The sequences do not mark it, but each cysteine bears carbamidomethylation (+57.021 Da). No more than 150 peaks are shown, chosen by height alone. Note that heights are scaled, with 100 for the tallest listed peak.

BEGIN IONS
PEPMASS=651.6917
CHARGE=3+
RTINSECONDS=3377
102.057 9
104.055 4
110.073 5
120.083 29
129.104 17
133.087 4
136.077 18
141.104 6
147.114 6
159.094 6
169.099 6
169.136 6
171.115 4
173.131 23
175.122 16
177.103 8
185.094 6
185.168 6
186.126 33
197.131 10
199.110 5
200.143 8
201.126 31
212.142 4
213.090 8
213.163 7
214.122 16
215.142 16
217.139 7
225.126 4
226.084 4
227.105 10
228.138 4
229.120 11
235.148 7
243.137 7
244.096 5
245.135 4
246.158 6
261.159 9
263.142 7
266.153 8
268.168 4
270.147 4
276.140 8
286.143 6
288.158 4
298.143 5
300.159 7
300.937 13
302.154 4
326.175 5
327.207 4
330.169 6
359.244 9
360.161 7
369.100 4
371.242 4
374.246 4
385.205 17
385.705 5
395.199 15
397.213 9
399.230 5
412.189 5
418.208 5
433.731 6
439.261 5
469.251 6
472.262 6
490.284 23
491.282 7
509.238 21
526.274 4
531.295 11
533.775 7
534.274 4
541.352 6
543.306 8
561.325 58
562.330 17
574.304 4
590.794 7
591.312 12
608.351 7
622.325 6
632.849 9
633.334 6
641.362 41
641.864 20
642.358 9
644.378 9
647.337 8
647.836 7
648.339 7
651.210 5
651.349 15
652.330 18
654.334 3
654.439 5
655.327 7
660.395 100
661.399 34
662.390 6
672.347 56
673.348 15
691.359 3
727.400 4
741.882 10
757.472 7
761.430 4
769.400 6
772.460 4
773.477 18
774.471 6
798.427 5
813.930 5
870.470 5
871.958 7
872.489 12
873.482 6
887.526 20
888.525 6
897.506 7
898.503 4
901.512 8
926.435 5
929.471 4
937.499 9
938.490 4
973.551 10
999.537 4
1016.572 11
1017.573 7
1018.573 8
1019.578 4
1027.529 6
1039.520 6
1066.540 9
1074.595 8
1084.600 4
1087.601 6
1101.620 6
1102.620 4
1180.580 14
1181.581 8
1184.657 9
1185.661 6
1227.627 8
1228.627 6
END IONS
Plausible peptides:
- KM(+15.99)PVAEPPAENIVAMIAR	0.99
Formula: C85H145N23O25S2 | Calculated monoisotopic mass: 1952.0223 Da | Matched intensity: 58% | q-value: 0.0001 | Protein's organism: Carnobacterium maltaromaticum | Precursor neutral mass: 1952.053 Da | Stretches of unproven order: K1-M2, P3-V4
Fragment annotation:
immonium E	102.057
immonium M	104.055
internal PA-28	141.104
internal PA	169.099
internal PV-28	169.136
internal VA	171.115
y1	175.122
internal IV-28	185.168
internal PV	197.131
internal EP-28	199.110
internal NI-28	200.143
b2-64	212.142
internal IV	213.163
internal MI-28	217.139
internal EN-18	226.084
internal EP	227.105
internal NI	228.138
internal EN	244.096
internal MI	245.135
y2	246.158
internal PPA	266.153
internal PVA	268.168
b2	276.140
internal AEP	298.143
internal VAE	300.159
internal VAM	302.154
internal NIV	327.207
y3	359.244
b7(2+)	385.205
b7(2+) 13C	385.705
internal AEPP	395.199
internal PVAE	397.213
internal PAEN	412.189
b8(2+)	433.731
b9(2+)	469.251
b4	472.262
y4	490.284
internal PPAEN	509.238
b5-17	526.274
b10(2+)	533.775
b10(2+) 13C	534.274
b5	543.306
y5	561.325
y5 13C	562.330
b11(2+)	590.794
b6-64	608.351
internal PPAENI	622.325
y12-17(2+)	632.849
y12(2+)	641.362
y12(2+) 13C	641.864
b12(2+)	647.337
b12(2+) 13C	647.836
b12(2+) 13C2	648.339
b6-18	654.334
b6-17	655.327
y6	660.395
y6 13C	661.399
b6	672.347
b6 13C	673.348
b7	769.400
y7	773.477
y8	887.526
y8 13C	888.525
b9	937.499
y9-17	999.537
y9	1016.572
y9 13C	1017.573
y9 13C2	1018.573
y9 13C3	1019.578
b10	1066.540
y10	1087.601
b11	1180.580
b11 13C	1181.581
y11	1184.657
y11 13C	1185.661

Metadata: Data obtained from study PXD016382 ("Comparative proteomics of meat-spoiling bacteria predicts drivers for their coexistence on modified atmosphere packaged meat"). Experimental condition: material: bacterial cells; medium: meat simulation medium; time: exponential growth phase. Digestion: trypsin. Instrument and fragmentation method: Q Exactive HF-X, HCD.